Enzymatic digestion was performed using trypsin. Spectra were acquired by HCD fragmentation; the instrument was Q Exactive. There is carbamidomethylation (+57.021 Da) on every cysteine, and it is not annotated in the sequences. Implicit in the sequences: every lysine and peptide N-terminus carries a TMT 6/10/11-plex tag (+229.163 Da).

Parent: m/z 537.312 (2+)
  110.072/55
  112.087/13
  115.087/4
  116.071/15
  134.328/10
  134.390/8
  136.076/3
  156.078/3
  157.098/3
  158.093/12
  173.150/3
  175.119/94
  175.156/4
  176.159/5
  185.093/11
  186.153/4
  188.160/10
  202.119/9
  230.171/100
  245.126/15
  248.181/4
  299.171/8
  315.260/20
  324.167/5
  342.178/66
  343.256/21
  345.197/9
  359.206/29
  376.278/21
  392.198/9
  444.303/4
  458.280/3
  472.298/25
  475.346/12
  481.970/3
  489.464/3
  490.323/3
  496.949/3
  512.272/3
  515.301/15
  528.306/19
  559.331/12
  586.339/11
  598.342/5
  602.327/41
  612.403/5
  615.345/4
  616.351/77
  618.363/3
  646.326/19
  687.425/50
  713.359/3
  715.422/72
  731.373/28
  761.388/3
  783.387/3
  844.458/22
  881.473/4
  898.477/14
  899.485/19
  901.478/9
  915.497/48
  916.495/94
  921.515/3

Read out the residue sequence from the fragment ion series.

For the precursor at m/z 537.312 in charge state 2+, the neutral mass is 1072.609 Da.

y series | from C-terminus | start H2O + H+ (19.018):
y1 175.119: +156.101 = R
y3 359.206: +184.087 = a gap that fits P + S (order open)
y4 458.280: +99.074 = V
y5 515.301: +57.021 = G
y6 602.327: +87.026 = S
y7 731.373: +129.046 = E
Gap from the last y ion to MH+: 342.24 = L/I with the terminal +229.16

Reading from the N-terminal end, the b series starts at a proton (1.007):
b1 343.256: +342.249 = L/I with the terminal +229.16
b2 472.298: +129.042 = E
b3 559.331: +87.033 = S
b4 616.351: +57.020 = G
b5 715.422: +99.071 = V
MH+ minus water minus the last b ion: 340.18 = a gap of unknown composition

Reading, N- to C-terminus: LESGV[184.087]R (unresolved stretches are given as masses). Any L could be I.

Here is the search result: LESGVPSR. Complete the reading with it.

- PS: calculated 184.085, observed 184.087
The peptide's calculated mass is 1072.608 Da.

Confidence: 0.99
Fragment assignments:
tag ion	230.171
y1	175.119
b4	616.351
b5	715.422
y3-NH3	342.178
a5	687.425
y6	602.327
y3	359.206
y7	731.373
b2	472.298
b1	343.256
a1	315.260
parent-H2O++	528.306
y5	515.301
y2-NH3	245.126
immonium R-NH3	112.087
b3	559.331
y1-NH3	158.093
internal PS	185.093
b4-H2O	598.342
a2	444.303
y7-H2O	713.359
y4	458.280
internal GV	157.098